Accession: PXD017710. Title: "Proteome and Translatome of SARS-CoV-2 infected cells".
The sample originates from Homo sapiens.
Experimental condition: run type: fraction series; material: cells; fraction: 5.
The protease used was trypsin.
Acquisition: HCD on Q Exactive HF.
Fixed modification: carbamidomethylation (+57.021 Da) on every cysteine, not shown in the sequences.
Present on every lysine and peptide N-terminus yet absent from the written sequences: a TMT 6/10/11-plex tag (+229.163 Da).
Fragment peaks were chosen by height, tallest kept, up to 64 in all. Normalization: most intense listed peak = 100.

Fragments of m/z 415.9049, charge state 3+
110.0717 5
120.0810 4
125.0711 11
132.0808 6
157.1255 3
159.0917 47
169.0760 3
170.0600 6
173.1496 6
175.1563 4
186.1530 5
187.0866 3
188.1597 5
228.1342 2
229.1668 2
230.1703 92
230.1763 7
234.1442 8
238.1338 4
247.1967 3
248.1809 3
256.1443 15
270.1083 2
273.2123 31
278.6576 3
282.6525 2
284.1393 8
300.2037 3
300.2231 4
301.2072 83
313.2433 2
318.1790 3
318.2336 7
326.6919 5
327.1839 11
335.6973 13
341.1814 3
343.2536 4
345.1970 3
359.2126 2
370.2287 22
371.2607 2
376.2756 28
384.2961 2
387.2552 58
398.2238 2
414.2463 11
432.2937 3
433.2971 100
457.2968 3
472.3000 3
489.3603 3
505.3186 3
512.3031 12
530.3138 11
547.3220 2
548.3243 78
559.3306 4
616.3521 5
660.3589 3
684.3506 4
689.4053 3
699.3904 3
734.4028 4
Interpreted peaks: 376.2756 = y1+ +K | 433.2971 = y2+ +G | 548.3243 = y3+ +D | 734.4028 = y4+ +W | 301.2072 = b1+ +A | 512.3031 = b3+ +NP | 530.3138 = y3-H2O+ | 398.2238 = b2-NH3+ | 273.2123 = a1+ | 387.2552 = a2+ | 256.1443 = internal PW-CO | 284.1393 = internal PW | 159.0917 = Imm-W | 230.1703 = cleaved tag
ID: ANPWDGK 95%
Modifications: only the fixed ones | Chemical formula: C51[13C]8H90N12[15N]2O15 | Calculated mass: 1244.6919 Da | Error: +0.8 ppm | Share of listed intensity explained: 71% | Bonds covered: 5 of 6 | Protein: Aflatoxin B1 aldehyde reductase member 2 (AKR7A2, O43488) | Position in protein: 106-112 | Measured neutral mass: 1244.693 Da